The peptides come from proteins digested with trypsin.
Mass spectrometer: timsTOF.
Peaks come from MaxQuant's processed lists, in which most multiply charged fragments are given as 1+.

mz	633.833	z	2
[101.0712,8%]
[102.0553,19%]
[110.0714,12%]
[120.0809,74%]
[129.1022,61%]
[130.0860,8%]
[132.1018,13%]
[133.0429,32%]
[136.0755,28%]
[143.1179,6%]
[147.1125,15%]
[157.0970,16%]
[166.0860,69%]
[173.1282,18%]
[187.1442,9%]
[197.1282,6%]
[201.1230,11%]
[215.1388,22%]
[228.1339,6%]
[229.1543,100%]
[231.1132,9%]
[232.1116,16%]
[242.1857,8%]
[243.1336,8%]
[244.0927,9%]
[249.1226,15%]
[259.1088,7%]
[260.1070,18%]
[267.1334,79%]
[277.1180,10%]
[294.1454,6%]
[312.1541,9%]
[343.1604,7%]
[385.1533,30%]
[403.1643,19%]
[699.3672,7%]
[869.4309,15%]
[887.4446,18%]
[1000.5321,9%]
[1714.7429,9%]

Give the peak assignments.
y1 = 166.0860, y2 = 267.1334, b2 = 242.1857, b6 = 699.3672, b8 = 887.4446, b9 = 1000.5321, y2-H2O = 249.1226, b8-H2O = 869.4309, internal NEV = 343.1604, imm. E = 102.0553, imm. F = 120.0809

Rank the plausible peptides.
IKNEVDSTLTF, probability 99%